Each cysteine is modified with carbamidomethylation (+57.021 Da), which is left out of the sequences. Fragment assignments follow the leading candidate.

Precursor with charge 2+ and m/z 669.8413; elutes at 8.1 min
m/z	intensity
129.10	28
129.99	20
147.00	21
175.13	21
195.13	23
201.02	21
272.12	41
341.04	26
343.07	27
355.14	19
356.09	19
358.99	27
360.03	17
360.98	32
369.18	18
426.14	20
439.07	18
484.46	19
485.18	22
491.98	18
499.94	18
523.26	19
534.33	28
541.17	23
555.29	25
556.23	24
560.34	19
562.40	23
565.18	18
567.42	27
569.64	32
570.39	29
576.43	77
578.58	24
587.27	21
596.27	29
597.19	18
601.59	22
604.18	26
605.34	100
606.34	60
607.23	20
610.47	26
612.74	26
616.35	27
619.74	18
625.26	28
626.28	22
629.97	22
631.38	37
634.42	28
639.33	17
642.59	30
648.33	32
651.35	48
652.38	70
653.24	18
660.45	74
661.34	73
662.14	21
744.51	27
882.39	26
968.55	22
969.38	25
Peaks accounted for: 175.13 (y(1)+), 631.38 (y(6)+), 744.51 (y(7)+), 968.55 (y(9)+), 569.64 (y(11)++), 634.42 (y(12)++), 201.02 (b(2)+), 272.12 (y(2)+ or b(3)+), 534.33 (y(10)++ or b(11)++), 660.45 (p-H2O++)
Proposed peptides:
#1 AEAVSHIQSSGPR, probability 98%
Modified residues: none | Formula: C55H91N19O20 | Calculated monoisotopic mass: 1337.6688 Da | Error: -0.5 ppm | Bonds covered: 6 of 12 | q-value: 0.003 | Protein: V-set and transmembrane domain-containing protein 2B (VSTM2B, A6NLU5) | Taxon: Homo sapiens | Neutral mass: 1337.668 Da | Cleavage: one end was not made by the enzyme | Stretches of unproven order: A3-V4, S5-H6, Q8-P12

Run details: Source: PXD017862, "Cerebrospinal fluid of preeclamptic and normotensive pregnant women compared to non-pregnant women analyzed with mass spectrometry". Species sampled: Homo sapiens. Conditions of this sample: material: cerebrospinal fluid. The enzyme used for digestion was trypsin. Recorded with HCD fragmentation (instrument: Orbitrap Fusion Lumos). Expect fragment mass errors of up to 0.5 m/z.